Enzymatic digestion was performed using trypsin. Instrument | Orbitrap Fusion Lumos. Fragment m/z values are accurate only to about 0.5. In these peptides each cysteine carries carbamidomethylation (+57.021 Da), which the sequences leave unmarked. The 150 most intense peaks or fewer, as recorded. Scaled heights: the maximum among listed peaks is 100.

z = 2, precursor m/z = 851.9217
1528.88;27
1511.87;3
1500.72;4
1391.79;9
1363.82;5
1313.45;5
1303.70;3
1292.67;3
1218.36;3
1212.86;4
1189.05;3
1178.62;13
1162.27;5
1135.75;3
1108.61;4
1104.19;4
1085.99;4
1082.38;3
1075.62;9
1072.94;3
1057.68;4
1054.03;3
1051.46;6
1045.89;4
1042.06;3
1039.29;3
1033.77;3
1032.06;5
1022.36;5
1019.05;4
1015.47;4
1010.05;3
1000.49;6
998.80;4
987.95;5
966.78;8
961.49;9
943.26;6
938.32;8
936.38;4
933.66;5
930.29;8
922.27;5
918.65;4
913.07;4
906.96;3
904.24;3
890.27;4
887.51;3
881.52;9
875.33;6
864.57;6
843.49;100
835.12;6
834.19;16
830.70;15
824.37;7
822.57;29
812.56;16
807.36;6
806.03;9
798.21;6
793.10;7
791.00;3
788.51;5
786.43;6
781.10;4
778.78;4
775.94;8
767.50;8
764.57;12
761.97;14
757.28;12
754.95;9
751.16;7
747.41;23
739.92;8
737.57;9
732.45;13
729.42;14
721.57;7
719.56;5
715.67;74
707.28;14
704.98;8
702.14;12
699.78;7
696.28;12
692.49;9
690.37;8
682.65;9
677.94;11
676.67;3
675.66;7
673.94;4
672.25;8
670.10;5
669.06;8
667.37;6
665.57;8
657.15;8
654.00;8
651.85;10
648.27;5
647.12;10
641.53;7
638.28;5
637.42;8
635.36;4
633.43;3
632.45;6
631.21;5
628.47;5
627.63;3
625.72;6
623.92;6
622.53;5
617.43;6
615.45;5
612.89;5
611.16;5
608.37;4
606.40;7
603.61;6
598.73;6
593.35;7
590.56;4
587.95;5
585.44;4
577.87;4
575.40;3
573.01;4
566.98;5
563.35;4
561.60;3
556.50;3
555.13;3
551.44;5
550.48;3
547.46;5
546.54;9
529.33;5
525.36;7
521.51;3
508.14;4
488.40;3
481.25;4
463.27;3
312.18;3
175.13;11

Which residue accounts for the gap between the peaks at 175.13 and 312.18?
It works out to 137.05, which fits histidine (H) (residue mass 137.06).

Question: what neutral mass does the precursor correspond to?
The m/z less the proton mass (1.00728), all multiplied by 2, is 1701.829 Da.

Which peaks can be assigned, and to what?
175.13,y1+ +R
312.18,y2+ +H
525.36,y4+ +NV
822.57,y7+ +PAE
715.67,y12++
881.52,b8+
1178.62,b11+ +PAE
1292.67,b12+ +N
647.12,b12++
1391.79,b13+ +V
1528.88,b14+ +H
637.42,y5-NH3+
1075.62,y9-NH3+
593.35,b6-H2O+
864.57,b8-NH3+
1511.87,b14-NH3+
707.28,b7-H2O+ or y6-H2O+
961.49,b9-NH3+ or y8-NH3+

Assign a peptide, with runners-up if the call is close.
GTDVTHNRPAENVHR (prob. 99%)

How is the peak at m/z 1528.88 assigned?
That's b14+ at m/z 1528.88, in other words the first 14 residues (GTDVTHNRPAENVH), charge 1+.

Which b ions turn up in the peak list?
b8, b11, b12, b13 and b14.

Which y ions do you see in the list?
y1, y2, y4, y7 and y12.

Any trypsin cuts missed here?
Zero.